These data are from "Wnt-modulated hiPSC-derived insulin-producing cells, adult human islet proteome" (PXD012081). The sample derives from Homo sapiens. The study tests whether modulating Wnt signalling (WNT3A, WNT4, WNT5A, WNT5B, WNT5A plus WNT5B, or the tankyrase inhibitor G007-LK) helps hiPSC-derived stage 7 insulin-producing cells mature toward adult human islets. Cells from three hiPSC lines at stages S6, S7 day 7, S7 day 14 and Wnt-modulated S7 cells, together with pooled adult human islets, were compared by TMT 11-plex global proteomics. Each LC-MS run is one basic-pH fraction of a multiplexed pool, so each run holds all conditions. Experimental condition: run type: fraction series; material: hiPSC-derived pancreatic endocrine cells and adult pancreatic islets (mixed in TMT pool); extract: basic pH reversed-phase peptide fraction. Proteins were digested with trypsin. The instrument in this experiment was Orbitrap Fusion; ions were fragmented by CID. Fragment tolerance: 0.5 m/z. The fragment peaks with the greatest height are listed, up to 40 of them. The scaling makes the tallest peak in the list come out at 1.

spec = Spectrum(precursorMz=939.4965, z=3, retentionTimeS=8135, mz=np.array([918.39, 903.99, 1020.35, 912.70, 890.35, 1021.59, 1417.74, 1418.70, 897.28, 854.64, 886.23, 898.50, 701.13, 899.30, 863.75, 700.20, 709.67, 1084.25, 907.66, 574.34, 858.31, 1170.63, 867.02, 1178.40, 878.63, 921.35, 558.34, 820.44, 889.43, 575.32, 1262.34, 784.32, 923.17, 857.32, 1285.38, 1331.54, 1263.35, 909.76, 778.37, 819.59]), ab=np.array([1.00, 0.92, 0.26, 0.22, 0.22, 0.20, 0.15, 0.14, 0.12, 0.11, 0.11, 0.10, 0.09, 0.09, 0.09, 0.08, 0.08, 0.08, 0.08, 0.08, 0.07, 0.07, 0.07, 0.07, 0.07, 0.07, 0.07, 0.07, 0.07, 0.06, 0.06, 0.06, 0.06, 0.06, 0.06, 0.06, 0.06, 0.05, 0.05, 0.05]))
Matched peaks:
1020.35 → y7
1178.40 → y9
1417.74 → y12
709.67 → y12(2+)
558.34 → b3
897.28 → b6
1262.34 → b9
784.32 → b12(2+)
863.75 → b14(2+)
1170.63 → b20(2+)
700.20 → b10(2+) or y12-18(2+)
854.64 → b14-18(2+) or b14-17(2+)
890.35 → b15-17(2+) or b15-18(2+)
1263.35 → b9+i
1418.70 → y12+i
Proposed peptide: (tmt)-EQAPLEM(ox)SMHPAASAPLSVFTK(tmt) (60%) or (tmt)-EQAPLEMSM(ox)HPAASAPLSVFTK(tmt) (30%)
Species: Homo sapiens